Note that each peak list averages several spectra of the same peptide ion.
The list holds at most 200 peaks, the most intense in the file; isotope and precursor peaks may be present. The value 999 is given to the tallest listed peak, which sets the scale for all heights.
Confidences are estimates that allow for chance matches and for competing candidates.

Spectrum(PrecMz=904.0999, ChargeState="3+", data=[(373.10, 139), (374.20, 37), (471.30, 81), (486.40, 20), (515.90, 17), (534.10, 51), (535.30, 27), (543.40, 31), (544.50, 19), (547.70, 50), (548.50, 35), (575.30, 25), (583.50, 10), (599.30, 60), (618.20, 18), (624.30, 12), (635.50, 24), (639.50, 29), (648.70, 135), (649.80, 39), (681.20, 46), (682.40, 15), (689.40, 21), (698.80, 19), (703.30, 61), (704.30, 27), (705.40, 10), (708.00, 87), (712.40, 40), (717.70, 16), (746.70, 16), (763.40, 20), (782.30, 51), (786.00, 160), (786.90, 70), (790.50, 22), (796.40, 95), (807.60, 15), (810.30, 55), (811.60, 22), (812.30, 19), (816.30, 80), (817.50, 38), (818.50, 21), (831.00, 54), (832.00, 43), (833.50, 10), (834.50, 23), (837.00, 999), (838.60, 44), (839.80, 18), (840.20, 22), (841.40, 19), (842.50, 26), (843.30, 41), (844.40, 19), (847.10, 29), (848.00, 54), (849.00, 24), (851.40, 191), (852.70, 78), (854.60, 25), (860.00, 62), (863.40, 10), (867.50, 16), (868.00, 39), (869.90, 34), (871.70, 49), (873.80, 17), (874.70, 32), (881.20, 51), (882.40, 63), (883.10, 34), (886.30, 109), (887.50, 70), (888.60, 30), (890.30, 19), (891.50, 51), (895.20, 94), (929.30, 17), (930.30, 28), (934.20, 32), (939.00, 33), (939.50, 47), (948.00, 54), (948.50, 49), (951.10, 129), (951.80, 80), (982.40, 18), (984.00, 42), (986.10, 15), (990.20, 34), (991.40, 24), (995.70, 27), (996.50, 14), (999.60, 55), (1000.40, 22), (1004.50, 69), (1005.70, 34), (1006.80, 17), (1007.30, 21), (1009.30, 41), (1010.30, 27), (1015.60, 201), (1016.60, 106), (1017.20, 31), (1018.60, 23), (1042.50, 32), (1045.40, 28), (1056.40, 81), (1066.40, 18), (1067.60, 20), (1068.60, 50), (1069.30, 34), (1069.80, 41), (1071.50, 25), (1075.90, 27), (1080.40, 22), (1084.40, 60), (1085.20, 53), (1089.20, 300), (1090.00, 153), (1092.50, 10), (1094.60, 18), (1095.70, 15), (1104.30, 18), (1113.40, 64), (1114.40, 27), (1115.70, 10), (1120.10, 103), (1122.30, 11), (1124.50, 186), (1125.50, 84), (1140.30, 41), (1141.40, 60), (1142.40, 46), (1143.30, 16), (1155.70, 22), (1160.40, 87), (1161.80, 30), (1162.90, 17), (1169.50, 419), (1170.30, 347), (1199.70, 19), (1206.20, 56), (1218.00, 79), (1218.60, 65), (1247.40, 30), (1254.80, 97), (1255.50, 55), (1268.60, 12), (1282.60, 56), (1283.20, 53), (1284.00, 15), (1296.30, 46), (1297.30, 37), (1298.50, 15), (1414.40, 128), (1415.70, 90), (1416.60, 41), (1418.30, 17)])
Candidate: SDPYAFEAQMRPETASLIC[Carbamidomethyl]GLPEK
Estimated confidence: confident, 99%
Chemical formula: C118H184N30O39S2
Theoretical neutral mass: 2709.2778 Da
Share of listed intensity explained: 41%
Bonds covered: 12 of 23
Protein: 1,4-alpha-glucan branching enzyme GlgB (glgB, P07762)
Residues: 203-226
Species: Escherichia coli
Residues the ladder does not order: S1-D2, P3-Y4, P12-L17, C19-L21, P22-K24
Ion assignments: y3 at 373.10; y3+i at 374.20; b5 at 534.10; b11²⁺ at 648.70; b6 at 681.20; y6 at 703.30; y6+i at 704.30; y13²⁺ at 708.00; y14²⁺ at 786.00; b7 at 810.30; y7 at 816.30; y22³⁺ at 837.00; y15²⁺ at 851.40; b8 at 881.20; y17²⁺ at 951.10; b9 at 1009.30; b9+i at 1010.30; y18²⁺ at 1015.60; y19²⁺ at 1089.20; y20²⁺ at 1124.50; b10 at 1140.30; b21-H2O²⁺ at 1160.40; b21²⁺ at 1169.50; y22²⁺ at 1254.80; y13 at 1414.40

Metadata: Organism(s): Escherichia coli. The experiment used CID for fragmentation. Fragment masses are of low resolution, good to about 0.5 m/z.